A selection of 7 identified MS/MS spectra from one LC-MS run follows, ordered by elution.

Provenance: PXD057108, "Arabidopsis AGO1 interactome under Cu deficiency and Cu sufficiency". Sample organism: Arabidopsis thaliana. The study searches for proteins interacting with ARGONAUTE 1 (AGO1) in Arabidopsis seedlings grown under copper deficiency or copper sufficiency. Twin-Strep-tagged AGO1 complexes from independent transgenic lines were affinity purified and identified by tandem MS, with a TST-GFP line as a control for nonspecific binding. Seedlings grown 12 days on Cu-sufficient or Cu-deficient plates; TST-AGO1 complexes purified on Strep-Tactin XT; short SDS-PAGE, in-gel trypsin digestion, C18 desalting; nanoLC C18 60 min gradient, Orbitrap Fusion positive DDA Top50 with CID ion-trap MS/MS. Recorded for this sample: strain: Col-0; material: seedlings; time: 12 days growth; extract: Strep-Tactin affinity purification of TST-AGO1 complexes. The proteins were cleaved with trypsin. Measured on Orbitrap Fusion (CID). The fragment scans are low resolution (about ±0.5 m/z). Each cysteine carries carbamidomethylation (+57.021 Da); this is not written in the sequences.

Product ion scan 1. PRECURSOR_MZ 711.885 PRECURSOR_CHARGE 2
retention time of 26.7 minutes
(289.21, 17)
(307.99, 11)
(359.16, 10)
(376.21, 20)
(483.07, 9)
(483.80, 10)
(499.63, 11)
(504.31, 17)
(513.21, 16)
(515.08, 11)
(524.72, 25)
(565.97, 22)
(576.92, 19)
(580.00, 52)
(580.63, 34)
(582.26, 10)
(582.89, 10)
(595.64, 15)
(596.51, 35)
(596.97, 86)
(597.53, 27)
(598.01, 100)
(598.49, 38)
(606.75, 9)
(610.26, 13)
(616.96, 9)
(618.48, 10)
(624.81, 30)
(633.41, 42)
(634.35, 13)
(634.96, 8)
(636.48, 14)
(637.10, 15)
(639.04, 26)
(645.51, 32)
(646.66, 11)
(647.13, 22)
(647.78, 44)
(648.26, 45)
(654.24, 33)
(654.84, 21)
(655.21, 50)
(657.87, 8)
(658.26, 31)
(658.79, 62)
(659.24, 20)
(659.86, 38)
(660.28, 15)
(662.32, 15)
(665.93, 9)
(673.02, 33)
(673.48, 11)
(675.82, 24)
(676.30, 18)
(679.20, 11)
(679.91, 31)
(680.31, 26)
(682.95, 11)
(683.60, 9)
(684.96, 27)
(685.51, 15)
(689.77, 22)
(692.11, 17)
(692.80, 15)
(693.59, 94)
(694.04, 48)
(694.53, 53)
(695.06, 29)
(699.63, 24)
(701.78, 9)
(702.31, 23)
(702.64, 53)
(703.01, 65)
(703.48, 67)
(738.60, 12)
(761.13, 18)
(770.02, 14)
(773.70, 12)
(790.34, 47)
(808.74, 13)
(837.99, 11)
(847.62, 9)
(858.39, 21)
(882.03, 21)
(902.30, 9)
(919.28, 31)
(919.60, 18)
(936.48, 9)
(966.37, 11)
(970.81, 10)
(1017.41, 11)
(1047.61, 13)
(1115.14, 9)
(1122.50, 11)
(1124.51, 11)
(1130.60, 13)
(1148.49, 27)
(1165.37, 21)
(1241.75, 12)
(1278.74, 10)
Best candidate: LFDKNGDGSITKK [firm]
Backbone bonds with an ion: 5 of 12
Peak assignments: 376.21 (y3 or b3) | 504.31 (b4) | 618.48 (b5) | 633.41 (y6) | 634.35 (y6 isotope) | 655.21 (y12++) | 703.01 (parent-H2O++) | 790.34 (b7) | 919.28 (y9) | 1047.61 (y10 or b10) | 1130.60 (b11-H2O) | 1148.49 (b11)

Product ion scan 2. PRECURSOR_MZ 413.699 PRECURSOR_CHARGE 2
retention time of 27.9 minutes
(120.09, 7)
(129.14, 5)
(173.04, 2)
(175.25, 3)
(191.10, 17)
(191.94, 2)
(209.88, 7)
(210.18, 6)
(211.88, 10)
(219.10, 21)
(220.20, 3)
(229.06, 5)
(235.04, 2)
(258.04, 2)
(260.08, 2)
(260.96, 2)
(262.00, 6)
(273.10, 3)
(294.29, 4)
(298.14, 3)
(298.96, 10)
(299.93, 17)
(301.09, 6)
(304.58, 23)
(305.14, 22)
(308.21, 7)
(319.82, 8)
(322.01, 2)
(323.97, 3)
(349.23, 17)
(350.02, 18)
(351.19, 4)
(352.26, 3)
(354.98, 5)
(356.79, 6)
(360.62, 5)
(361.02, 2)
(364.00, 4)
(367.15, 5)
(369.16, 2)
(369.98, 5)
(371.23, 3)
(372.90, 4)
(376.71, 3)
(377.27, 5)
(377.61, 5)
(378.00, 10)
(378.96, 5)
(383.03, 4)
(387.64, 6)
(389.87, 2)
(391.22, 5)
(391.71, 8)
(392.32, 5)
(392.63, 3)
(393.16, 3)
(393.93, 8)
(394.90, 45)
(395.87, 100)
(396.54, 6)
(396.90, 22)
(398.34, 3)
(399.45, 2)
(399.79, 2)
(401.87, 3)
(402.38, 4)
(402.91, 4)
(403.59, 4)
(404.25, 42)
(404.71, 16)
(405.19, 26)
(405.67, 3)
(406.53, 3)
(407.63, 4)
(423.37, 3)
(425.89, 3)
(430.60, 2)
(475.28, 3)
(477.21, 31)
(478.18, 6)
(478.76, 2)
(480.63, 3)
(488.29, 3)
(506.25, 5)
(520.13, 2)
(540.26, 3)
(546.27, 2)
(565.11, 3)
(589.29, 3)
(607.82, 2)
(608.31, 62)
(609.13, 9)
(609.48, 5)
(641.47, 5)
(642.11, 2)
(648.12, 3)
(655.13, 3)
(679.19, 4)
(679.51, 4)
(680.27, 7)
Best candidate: FAMQSSR [firm]
Backbone bonds with an ion: 3 of 6
Peak assignments: 191.10 (a2) | 219.10 (b2) | 304.58 (y5++) | 349.23 (y3) | 350.02 (b3) | 351.19 (b3 isotope) | 404.25 (parent-H2O++) | 477.21 (y4) | 608.31 (y5) | 609.13 (y5 isotope)

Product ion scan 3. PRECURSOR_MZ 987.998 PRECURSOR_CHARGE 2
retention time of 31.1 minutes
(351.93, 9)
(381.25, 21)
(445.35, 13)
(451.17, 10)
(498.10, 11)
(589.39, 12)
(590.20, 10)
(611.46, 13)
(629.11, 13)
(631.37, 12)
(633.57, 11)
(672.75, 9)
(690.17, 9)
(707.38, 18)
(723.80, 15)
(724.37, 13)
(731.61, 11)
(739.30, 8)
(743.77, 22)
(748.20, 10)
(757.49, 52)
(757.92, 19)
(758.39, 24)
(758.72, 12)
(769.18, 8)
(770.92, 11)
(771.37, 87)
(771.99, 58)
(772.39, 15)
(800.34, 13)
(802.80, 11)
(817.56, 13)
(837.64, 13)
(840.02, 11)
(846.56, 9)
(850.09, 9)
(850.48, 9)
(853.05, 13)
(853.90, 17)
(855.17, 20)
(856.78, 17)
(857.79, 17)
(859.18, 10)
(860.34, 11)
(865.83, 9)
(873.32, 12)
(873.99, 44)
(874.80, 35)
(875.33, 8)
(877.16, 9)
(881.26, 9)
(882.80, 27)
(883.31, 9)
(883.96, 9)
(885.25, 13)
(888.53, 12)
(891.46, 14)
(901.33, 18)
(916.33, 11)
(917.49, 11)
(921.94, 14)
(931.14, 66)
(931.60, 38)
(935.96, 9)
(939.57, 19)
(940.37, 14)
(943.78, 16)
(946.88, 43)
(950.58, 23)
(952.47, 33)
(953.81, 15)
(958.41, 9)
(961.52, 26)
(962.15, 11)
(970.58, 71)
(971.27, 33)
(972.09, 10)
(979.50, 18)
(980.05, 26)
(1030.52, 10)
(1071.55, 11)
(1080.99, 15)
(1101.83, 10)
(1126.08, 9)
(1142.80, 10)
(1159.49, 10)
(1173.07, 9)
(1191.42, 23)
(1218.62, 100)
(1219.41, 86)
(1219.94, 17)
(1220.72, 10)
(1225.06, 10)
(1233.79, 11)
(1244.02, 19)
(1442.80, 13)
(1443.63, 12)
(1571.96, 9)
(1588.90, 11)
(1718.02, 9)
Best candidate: SGSSDVRQSSNLPAGSGQLK [good]
Backbone bonds with an ion: 7 of 19
Peak assignments: 445.35 (y4) | 589.39 (y6) | 757.49 (y8) | 771.37 (y15++) | 800.34 (b8-NH3) | 817.56 (b8) | 1071.55 (y11) | 1218.62 (b12) | 1442.80 (y14)

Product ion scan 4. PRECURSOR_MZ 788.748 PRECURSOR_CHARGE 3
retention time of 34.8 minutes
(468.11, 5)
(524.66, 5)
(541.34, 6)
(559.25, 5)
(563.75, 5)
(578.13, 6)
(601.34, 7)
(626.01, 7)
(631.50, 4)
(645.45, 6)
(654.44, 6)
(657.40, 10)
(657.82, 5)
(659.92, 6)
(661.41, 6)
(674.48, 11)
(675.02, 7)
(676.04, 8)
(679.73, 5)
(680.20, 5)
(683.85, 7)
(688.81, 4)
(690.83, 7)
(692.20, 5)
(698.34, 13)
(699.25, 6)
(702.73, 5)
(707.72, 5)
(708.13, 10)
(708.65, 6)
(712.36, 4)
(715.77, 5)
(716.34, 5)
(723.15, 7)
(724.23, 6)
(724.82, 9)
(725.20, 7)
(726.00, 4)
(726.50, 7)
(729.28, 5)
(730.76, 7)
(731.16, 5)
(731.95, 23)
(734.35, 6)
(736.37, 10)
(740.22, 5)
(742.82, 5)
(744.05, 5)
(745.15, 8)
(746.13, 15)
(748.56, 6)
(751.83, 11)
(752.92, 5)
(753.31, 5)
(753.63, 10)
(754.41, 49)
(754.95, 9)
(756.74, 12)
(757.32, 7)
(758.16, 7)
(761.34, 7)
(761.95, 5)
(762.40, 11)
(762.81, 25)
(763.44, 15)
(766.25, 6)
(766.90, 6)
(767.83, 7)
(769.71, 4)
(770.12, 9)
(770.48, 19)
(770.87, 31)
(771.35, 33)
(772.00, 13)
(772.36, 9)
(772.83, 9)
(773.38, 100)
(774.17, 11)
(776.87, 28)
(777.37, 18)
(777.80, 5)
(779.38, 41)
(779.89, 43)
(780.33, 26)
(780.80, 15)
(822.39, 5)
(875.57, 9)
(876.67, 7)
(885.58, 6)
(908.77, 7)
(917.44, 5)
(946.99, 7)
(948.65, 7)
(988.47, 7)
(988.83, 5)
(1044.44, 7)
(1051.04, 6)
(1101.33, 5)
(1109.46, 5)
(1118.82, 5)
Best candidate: KPSCPQQSQSTFLSTKPTTIK [good]
Backbone bonds with an ion: 3 of 20
Source protein: (thale cress) hypothetical protein (AXX17_At2g31170, A0A178VQZ0)
Peak assignments: 698.34 (b6) | 699.25 (b6 isotope) | 736.37 (b13-H2O++) | 770.12 (y14++) | 779.89 (b14-H2O++) | 875.57 (y8)

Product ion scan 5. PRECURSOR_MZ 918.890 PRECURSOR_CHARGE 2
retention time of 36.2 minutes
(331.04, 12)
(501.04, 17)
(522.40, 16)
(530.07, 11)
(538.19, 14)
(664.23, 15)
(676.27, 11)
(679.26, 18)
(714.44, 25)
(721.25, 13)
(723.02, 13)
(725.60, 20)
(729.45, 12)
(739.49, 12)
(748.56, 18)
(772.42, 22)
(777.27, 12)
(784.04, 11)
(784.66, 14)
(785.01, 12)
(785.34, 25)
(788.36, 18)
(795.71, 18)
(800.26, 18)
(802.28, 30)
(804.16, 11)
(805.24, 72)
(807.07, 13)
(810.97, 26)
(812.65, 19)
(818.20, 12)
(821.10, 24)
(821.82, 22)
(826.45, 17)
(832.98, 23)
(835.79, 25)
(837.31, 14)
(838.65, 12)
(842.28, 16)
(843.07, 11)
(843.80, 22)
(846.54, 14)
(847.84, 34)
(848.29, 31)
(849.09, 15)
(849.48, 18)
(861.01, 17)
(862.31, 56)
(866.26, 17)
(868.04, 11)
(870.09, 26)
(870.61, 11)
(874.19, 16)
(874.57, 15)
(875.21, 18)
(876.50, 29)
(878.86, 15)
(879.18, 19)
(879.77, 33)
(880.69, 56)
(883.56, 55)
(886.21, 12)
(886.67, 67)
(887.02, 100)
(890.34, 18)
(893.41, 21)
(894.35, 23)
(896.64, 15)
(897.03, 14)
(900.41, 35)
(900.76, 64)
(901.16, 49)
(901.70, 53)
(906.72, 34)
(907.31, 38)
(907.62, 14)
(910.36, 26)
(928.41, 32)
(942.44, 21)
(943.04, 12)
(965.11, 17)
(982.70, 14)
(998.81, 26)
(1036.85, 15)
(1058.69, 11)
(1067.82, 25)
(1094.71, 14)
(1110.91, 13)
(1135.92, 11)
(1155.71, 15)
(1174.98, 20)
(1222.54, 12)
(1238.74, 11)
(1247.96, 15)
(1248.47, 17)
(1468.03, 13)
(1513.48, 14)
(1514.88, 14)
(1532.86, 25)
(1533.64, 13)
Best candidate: VHSGM(ox)GETDMLQNDMR [good]
Backbone bonds with an ion: 2 of 15
Peak assignments: 714.44 (b7) | 890.34 (y7-NH3) | 907.31 (y7) | 1513.48 (y13 or b14-H2O)

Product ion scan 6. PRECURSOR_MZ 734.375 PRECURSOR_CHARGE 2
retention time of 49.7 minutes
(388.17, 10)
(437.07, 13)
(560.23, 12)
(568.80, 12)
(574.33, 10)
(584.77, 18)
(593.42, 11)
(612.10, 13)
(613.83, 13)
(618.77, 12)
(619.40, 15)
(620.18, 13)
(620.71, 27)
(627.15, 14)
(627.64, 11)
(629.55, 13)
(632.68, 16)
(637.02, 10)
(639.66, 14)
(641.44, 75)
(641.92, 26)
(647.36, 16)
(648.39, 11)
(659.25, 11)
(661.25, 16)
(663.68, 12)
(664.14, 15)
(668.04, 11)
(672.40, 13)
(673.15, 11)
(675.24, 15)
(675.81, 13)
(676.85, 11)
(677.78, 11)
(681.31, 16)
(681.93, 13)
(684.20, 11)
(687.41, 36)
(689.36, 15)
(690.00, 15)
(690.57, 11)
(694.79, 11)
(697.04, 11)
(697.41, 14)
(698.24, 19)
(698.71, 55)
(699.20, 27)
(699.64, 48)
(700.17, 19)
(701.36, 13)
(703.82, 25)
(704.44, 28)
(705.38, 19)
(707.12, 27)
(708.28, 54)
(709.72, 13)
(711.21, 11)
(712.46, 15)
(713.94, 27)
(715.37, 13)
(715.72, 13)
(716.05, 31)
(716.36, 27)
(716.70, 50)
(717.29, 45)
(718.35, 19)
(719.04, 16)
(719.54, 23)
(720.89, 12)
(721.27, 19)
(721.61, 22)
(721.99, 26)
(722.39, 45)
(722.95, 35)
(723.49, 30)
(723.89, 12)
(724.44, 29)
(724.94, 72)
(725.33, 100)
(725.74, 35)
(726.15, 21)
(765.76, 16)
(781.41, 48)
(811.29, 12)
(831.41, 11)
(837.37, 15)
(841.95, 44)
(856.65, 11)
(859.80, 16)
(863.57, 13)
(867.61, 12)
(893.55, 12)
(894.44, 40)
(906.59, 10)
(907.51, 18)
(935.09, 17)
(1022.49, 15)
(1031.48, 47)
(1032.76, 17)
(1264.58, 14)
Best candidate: ADLHHLGMFLEGK [firm]
Backbone bonds with an ion: 7 of 12
Peak assignments: 437.07 (b4) | 574.33 (b5) | 593.42 (y5) | 641.44 (y11++) | 687.41 (b6) | 725.33 (parent-H2O++) | 781.41 (y7) | 894.44 (y8) | 1022.49 (b9) | 1031.48 (y9) | 1264.58 (b11)

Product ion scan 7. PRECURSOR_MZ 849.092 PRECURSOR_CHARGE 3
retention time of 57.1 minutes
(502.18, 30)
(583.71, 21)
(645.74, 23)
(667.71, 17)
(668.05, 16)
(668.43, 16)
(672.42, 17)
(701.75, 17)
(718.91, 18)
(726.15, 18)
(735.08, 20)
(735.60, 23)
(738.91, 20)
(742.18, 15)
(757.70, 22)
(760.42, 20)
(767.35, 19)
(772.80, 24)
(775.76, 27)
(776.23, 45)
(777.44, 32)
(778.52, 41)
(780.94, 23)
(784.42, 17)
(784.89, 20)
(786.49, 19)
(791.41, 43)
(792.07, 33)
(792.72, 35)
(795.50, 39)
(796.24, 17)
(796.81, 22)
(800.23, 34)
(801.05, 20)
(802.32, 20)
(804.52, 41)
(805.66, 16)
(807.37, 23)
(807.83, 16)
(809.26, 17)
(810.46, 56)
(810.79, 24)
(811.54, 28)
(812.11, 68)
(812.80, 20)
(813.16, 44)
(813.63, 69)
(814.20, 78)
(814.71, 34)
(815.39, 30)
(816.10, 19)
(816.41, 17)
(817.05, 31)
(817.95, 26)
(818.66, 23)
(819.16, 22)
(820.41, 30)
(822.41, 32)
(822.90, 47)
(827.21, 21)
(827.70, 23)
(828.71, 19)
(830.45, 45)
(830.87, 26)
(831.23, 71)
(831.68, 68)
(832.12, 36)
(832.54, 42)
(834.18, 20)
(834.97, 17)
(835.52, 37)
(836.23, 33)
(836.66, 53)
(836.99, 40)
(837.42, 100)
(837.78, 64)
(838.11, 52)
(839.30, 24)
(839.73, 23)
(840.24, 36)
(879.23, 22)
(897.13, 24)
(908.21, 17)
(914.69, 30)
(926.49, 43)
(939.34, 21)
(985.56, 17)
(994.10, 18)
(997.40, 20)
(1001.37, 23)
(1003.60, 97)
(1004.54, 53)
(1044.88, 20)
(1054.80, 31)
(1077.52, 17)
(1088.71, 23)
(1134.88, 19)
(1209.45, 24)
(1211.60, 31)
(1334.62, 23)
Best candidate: KSFFDDSVPSTPAYPGNLFAEKK [good]
Backbone bonds with an ion: 6 of 22
Peak assignments: 668.05 (y12++) | 735.60 (y6) | 810.46 (y15++) | 820.41 (b15++) | 827.21 (b7) | 926.49 (b8) | 985.56 (y9-H2O) | 1003.60 (y9) | 1004.54 (y9 isotope) | 1211.60 (b11) | 1334.62 (y12)